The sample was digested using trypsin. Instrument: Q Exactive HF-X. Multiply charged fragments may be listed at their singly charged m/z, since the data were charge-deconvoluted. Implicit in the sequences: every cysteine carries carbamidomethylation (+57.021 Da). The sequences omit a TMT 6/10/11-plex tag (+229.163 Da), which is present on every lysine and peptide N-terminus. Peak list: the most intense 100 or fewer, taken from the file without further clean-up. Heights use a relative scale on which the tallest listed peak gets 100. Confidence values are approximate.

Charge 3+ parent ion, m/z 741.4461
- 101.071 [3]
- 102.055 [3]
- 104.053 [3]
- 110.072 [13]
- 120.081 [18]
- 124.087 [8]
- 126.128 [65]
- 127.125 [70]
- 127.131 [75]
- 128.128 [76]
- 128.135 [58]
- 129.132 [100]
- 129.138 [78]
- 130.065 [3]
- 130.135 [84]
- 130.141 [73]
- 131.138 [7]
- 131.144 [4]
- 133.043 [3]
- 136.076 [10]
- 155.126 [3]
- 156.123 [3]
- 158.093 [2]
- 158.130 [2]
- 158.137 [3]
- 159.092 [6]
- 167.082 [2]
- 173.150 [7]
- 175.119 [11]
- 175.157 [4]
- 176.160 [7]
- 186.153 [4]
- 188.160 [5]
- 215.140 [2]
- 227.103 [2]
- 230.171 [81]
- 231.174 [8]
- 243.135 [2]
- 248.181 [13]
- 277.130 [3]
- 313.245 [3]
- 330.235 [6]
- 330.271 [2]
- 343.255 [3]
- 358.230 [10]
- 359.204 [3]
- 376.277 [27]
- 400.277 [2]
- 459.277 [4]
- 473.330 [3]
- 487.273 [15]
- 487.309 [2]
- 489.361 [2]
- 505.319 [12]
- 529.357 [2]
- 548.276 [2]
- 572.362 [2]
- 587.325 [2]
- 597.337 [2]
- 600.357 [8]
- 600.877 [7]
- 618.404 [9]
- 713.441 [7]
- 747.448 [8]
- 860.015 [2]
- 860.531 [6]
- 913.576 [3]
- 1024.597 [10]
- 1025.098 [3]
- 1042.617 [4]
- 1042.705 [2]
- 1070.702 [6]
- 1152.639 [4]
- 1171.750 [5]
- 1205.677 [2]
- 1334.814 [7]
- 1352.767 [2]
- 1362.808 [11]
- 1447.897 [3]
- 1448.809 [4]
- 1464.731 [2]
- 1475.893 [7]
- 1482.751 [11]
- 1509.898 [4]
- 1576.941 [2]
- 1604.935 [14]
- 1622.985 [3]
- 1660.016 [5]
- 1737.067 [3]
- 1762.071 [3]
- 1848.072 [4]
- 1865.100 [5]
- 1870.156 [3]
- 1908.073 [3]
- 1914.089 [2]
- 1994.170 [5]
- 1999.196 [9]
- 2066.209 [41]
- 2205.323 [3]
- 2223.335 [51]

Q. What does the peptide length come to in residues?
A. It contains 12 residues.

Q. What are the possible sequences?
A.
* QELIKEYLELEK (confidence 99%)

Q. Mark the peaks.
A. immonium Q (101.07) | immonium E (102.06) | reporter (126.13) | reporter (127.13) | reporter (127.13) | reporter (128.13) | reporter (128.14) | reporter (129.13) | reporter (129.14) | reporter (130.14) | reporter (130.14) | reporter (131.14) | reporter (131.14) | immonium Y (136.08) | tag ion (230.17) | tag ion isotope (231.17) | a1 (330.24) | b1 (358.23) | y1 (376.28) | a2 (459.28) | b2 (487.27) | y2-H2O (487.31) | y2 (505.32) | a3 (572.36) | b3 (600.36) | y3 (618.40) | b4 (713.44) | y4 (747.45) | y5 (860.53) | a5 (1042.71) | b5 (1070.70) | y7 (1152.64) | a7 (1334.81) | b7 (1362.81) | a8 (1447.90) | b8 (1475.89) | y8 (1509.90) | a9 (1576.94) | b9 (1604.94) | y9 (1622.99) | y11-NH3 (1848.07) | y11 (1865.10)

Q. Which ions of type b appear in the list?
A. b1, b2, b3, b4, b5, b7, b8 and b9.